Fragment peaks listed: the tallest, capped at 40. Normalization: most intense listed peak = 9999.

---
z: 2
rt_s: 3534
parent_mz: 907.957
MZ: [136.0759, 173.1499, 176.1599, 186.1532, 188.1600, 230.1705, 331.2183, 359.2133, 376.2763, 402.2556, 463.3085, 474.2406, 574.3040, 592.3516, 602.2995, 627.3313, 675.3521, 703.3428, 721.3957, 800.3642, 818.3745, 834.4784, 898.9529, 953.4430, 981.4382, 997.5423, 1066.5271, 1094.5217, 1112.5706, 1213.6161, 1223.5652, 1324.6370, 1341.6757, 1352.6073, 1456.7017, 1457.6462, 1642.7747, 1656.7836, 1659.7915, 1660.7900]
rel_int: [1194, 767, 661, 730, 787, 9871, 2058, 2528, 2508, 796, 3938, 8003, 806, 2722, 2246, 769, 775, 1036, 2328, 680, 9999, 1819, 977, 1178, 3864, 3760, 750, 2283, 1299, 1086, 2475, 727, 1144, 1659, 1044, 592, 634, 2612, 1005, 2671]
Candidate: (+229.16)-EDQTDYLEESK(+229.16)
Match probability: 0.99
Calculated mass: 1813.8987 Da | Backbone bonds with an ion: 10 of 10 | Protein match: Heat shock protein 83 (Hsp83, P02828) | Species: Drosophila melanogaster | Precursor neutral mass: 1813.899 Da | Order not shown by the fragments: none
Peak labels: 136.08 imm(Y) | 230.17 whole tag | 331.22 a1+ | 359.21 b1+ | 376.28 y1+ | 463.31 y2+ | 474.24 b2+ | 574.30 a3+ | 592.35 y3+ | 602.30 b3+ | 675.35 a4+ | 703.34 b4+ | 721.40 y4+ | 800.36 b5-H2O+ | 818.37 b5+ | 834.48 y5+ | 898.95 p-H2O++ | 953.44 a6+ | 981.44 b6+ | 997.54 y6+ | 1066.53 a7+ | 1094.52 b7+ | 1112.57 y7+ | 1213.62 y8+ | 1223.57 b8+ | 1341.68 y9+ | 1352.61 b9+ | 1456.70 y10+

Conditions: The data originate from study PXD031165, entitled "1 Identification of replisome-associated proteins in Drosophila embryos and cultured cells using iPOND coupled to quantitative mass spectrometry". The sample is from Drosophila melanogaster. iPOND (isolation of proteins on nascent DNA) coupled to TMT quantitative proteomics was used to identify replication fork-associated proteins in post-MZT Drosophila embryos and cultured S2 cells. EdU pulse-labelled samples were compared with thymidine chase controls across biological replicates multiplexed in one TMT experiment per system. Recorded for this sample: extract: iPOND streptavidin pull-down of EdU-labelled nascent chromatin; multiplexed conditions: EdU pulse and thymidine chase replicates. Proteolytic enzyme: trypsin. Fragmentation: HCD.